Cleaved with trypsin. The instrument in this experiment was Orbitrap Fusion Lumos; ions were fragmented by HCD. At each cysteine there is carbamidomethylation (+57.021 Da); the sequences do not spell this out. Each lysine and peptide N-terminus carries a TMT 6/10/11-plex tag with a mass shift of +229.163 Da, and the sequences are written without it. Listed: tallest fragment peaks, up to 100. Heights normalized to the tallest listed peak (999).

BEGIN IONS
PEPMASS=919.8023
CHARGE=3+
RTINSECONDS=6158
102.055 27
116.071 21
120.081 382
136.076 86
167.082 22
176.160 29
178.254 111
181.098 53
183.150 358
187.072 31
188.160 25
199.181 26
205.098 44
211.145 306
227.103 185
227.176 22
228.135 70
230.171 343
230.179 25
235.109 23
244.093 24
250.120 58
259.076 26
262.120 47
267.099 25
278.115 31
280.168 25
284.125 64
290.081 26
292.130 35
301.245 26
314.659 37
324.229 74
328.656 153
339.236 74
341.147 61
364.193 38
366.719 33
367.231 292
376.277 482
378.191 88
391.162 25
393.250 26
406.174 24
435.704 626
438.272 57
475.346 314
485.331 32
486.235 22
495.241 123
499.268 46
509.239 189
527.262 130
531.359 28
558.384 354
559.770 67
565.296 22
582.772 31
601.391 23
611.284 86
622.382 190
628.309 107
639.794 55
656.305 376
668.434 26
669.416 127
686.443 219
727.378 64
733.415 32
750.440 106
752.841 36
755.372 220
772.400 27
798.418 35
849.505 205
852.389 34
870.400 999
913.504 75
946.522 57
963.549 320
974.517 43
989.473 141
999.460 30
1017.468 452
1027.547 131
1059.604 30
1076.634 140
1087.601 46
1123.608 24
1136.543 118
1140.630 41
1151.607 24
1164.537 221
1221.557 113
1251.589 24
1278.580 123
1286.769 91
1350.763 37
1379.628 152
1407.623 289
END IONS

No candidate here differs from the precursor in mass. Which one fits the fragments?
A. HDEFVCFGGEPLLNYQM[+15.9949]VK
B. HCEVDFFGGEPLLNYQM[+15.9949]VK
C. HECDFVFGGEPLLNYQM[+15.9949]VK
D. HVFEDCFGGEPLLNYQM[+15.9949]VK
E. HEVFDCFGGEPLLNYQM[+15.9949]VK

B, that is, HCEVDFFGGEPLLNYQM[+15.9949]VK. The counts of b and y ions that match are 19 for A, 26 for B, 21 for C, 19 for D and 19 for E.

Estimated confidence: confident
Ions assigned:
mz,ion
102.055,E immonium
120.081,F immonium
136.076,Y immonium
183.150,PL-28 internal
187.072,GE internal
199.181,LL-28 internal
205.098,FG internal
211.145,PL internal
227.103,EP internal
227.176,LL internal
228.135,LN internal
230.171,whole tag
244.093,GGE internal
250.120,NY-28 internal
262.120,FGG internal
278.115,NY internal
284.125,GEP internal
290.081,CE internal
292.130,YQ internal
324.229,PLL internal
328.656,b3^2
339.236,a1
341.147,GGEP internal
367.231,b1
376.277,y1
378.191,b4^2
391.162,FGGE internal
406.174,NYQ internal
435.704,b5^2
438.272,PLLN internal
475.346,y2
499.268,a2
509.239,b6^2
527.262,b2
558.384,y3-64
582.772,b7^2
611.284,b8^2
622.382,y3
628.309,a3
639.794,b9^2
656.305,b3
686.443,y4-64
727.378,a4
733.415,y4-17
750.440,y4
752.841,b11^2
755.372,b4
849.505,y5-64
852.389,b5-18
870.400,b5
913.504,y5
963.549,y6-64
989.473,a6
999.460,b6-18
1017.468,b6
1027.547,y6
1076.634,y7-64
1123.608,y7-17
1136.543,a7
1140.630,y7
1164.537,b7
1221.557,b8
1278.580,b9
1286.769,y9-64
1350.763,y9
1379.628,a10
1407.623,b10